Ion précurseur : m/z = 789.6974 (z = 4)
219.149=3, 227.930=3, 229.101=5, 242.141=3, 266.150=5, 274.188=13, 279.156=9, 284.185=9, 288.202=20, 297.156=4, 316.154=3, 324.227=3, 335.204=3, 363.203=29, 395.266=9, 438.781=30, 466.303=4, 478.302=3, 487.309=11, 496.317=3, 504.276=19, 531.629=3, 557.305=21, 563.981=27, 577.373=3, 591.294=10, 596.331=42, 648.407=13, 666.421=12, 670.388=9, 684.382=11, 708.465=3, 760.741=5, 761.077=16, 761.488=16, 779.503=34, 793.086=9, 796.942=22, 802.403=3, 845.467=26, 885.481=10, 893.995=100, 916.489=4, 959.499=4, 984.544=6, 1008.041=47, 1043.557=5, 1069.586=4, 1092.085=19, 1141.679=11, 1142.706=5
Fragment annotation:
* 288.202 = y2 +LR
* 504.276 = y4 +SE
* 684.382 = y12^2+
* 796.942 = y14^2+ +PQ
* 531.629 = y14^3+
* 845.467 = y15^2+ +P
* 563.981 = y15^3+
* 893.995 = y16^2+ +P
* 596.331 = y16^3+
* 1008.041 = y18^2+ +PM
* 1043.557 = y19^2+ +A
* 1092.085 = y20^2+ +P
* 760.741 = y21^3+ +P
* 793.086 = y22^3+ +P
* 395.266 = b4
* 466.303 = b5 +A
* 666.421 = b7 +TV
* 779.503 = b8 +L
* 802.403 = y7-NH3
* 885.481 = y16-NH3^2+
* 648.407 = b7-H2O
* 761.488 = b8-H2O
* 229.101 = PM internal
* 266.150 = PPA internal
* 324.227 = PLL internal
* 363.203 = PPPA internal
* 591.294 = PPPAPM internal
Assignment: APLLATVLPPPAPMPPPQPVVRPISDSELR
Posterior probability: 0.99
Elemental formula: C145H239N37O39S | Calculated mass: 3154.7577 Da | Precursor error: +0.9 ppm | Explained intensity: 74% | Cleavages seen: 14 of 29 | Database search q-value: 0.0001 | Taxon: Myxococcus xanthus | Residues the ladder does not order: A1-L4, T6-V7, P13-M14, P17-Q18, P19-D26, S27-E28, L29-R30

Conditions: Organism: Myxococcus xanthus DK 1622. Recorded for this sample: strain: DK1622 derivative. Enzymatic digestion was performed using trypsin. Instrument = Q Exactive.